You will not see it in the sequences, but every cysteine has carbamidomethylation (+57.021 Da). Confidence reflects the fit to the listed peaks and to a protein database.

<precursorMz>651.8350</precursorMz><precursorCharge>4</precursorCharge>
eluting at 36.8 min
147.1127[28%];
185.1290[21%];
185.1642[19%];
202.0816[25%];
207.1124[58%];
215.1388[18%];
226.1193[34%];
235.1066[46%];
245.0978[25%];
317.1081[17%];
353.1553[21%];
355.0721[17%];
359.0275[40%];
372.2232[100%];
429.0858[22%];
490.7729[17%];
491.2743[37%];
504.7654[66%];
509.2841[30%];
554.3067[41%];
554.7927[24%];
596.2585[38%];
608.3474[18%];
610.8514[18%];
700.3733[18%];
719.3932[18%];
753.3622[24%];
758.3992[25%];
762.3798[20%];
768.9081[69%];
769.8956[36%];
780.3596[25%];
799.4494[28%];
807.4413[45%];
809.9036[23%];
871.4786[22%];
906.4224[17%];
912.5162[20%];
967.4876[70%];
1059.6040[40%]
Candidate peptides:
1. KLQCVDLH(+15.99)VISNDVCAQVHPQK - 30%
2. something else - 70%
Neutral mass: 2603.311 Da
Assignments:
147.1127[28%] = y1;
185.1290[21%] = unknown;
185.1642[19%] = unknown;
202.0816[25%] = unknown;
207.1124[58%] = unknown;
215.1388[18%] = unknown;
226.1193[34%] = unknown;
235.1066[46%] = unknown;
245.0978[25%] = unknown;
317.1081[17%] = internal SND;
353.1553[21%] = unknown;
355.0721[17%] = unknown;
359.0275[40%] = unknown;
372.2232[100%] = y3;
429.0858[22%] = unknown;
490.7729[17%] = unknown;
491.2743[37%] = y4-H2O;
504.7654[66%] = unknown;
509.2841[30%] = y4;
554.3067[41%] = unknown;
554.7927[24%] = unknown;
596.2585[38%] = unknown;
608.3474[18%] = y5;
610.8514[18%] = unknown;
700.3733[18%] = unknown;
719.3932[18%] = y6-NH3;
753.3622[24%] = unknown;
758.3992[25%] = unknown;
762.3798[20%] = unknown;
768.9081[69%] = unknown;
769.8956[36%] = b13^2+;
780.3596[25%] = unknown;
799.4494[28%] = unknown;
807.4413[45%] = y7;
809.9036[23%] = unknown;
871.4786[22%] = unknown;
906.4224[17%] = unknown;
912.5162[20%] = unknown;
967.4876[70%] = y8;
1059.6040[40%] = unknown

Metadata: The analysed material came from Homo sapiens. The study compares the proteome of whole ejaculate with the proteomes of seminal plasma and spermatozoa separated from the same ejaculate. The aim is to judge whether ejaculate can serve as a simple specimen for protein markers of male fertility. Semen came from three healthy normozoospermic fertile donors; each fraction was measured by label-free shotgun proteomics with technical replicate injections. The sample: material: whole ejaculate; clinical group: healthy normozoospermic fertile. The enzyme used for digestion was trypsin. Instrument used: Q Exactive HF.